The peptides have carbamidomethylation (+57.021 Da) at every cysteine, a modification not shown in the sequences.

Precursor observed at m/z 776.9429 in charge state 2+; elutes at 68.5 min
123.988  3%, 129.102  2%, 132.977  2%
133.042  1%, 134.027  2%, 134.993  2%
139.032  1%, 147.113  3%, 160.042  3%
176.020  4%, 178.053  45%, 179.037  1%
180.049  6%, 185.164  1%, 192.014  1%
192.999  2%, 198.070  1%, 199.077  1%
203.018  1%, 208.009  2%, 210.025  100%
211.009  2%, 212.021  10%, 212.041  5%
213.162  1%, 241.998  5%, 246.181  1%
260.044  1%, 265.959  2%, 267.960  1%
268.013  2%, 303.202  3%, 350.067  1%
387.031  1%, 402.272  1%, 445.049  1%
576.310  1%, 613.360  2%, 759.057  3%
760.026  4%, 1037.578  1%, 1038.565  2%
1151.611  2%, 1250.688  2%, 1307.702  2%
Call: VLDAVRGSPAANVGVK
P(correct): 90%
Formula: C67H117N21O21; Monoisotopic mass: 1551.8733 Da; Precursor error: -1.3 ppm; Intensity explained: 9%; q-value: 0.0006; From protein: Transthyretin (TTR, O46375); Position in protein: 36-51; Species: Bos taurus; Order not shown by the fragments: V1-L2, A4-A11
Annotated peaks:
y1+: 147.113
y3+: 303.202
y1-H2O+: 129.102
b13+: 1250.688
y11-NH3+: 1038.565
b14+: 1307.702
b12+: 1151.611
y13++: 613.360
y2+: 246.181
b11+: 1037.578
a2+: 185.164
b12++: 576.310
y4+: 402.272
b2+: 213.162

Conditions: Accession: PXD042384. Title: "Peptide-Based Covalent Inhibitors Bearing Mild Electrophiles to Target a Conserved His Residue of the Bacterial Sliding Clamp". The sample originates from Escherichia coli. For digestion, trypsin was used. The peptides were measured on Q Exactive.